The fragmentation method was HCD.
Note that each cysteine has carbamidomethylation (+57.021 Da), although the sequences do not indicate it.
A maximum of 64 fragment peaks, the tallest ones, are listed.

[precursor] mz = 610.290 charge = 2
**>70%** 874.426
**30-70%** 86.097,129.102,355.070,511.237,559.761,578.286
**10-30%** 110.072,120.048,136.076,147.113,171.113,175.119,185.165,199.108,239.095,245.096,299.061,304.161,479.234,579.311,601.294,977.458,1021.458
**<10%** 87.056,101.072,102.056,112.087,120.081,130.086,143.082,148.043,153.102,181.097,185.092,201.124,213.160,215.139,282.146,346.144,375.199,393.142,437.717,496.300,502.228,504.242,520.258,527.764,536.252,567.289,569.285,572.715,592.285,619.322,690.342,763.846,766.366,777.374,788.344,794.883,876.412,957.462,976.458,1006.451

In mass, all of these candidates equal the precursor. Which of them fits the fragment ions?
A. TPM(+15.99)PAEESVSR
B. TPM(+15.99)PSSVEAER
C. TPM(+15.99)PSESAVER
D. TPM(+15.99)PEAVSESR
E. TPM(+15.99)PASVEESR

Candidate B, TPM(+15.99)PSSVEAER. Looking at matched b and y ions, we get 9 for A, 13 for B, 11 for C, 9 for D and 9 for E.

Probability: 99%
Fragment assignments: 175.119 = y1, 304.161 = y2, 375.199 = y3, 504.242 = y4, 690.342 = y6, 777.374 = y7, 874.426 = y8, 437.717 = y8^2, 1021.458 = y9, 511.237 = y9^2, 559.761 = y10^2, 199.108 = b2, 346.144 = b3, 957.462 = y9-CH4SO, 479.234 = y9-CH4SO^2, 502.228 = y9-H2O^2, 527.764 = y10-CH4SO^2, 181.097 = b2-H2O, 282.146 = b3-CH4SO, 171.113 = a2, 578.286 = precursor-CH4SO^2, 102.056 = imm E, 112.087 = imm R-NH3